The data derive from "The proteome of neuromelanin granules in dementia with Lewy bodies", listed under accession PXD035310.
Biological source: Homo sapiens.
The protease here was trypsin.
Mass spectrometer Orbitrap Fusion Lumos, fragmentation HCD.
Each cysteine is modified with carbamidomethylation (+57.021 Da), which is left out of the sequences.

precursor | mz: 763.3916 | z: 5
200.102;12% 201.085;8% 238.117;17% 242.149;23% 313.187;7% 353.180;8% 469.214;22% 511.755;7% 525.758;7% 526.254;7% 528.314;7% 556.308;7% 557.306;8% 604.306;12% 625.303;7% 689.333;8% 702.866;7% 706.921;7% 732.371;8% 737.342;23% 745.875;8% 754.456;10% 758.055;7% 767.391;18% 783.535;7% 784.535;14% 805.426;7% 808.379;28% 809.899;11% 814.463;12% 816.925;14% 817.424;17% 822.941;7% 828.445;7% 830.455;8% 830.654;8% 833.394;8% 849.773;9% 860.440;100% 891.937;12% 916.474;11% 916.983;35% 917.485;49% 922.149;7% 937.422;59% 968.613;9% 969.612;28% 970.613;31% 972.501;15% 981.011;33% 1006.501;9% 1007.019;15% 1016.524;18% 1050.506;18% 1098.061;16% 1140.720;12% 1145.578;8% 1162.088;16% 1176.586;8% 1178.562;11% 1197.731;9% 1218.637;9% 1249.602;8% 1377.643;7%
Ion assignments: y8+ at 814.463, y13++ at 702.866, y14++ +E at 767.391, y15++ +V at 816.925, y16++ +S at 860.440, y17++ +I at 916.983, y18++ +Q at 981.011, y19++ +A at 1016.524, y20++ +Y at 1098.061, y20+++ at 732.371, y21++ +Q at 1162.088, y22++ +I at 1218.637, b6+ at 737.342, b7+ +A at 808.379, b8+ +E at 937.422, b8++ at 469.214, b9+ +L at 1050.506, b9++ at 525.758, b10+ +Q at 1178.562, b11+ +A at 1249.602, b11++ at 625.303, b12++ +Q at 689.333, b13++ +I at 745.875, b14++ +Q at 809.899, y16-CH4SO++ at 828.445, y18-NH3++ at 972.501, int(QA) at 200.102, int(AE) at 201.085, int(LQ) at 242.149, int(LQA) at 313.187, y15++ iso1 at 817.424, y17++ iso1 at 917.485
Call: VHEEEIAELQAQIQYAQISVEM[+15.9949]DVTKPDLSAALK
Reliability: confident
Not ruled out: none in contention
Modified residues: oxidation on M22
Mass error: +0.7 ppm
Share of listed intensity explained: 66%
Protein: Neurofilament light polypeptide (NEFL, P07196)
Neutral mass: 3811.922 Da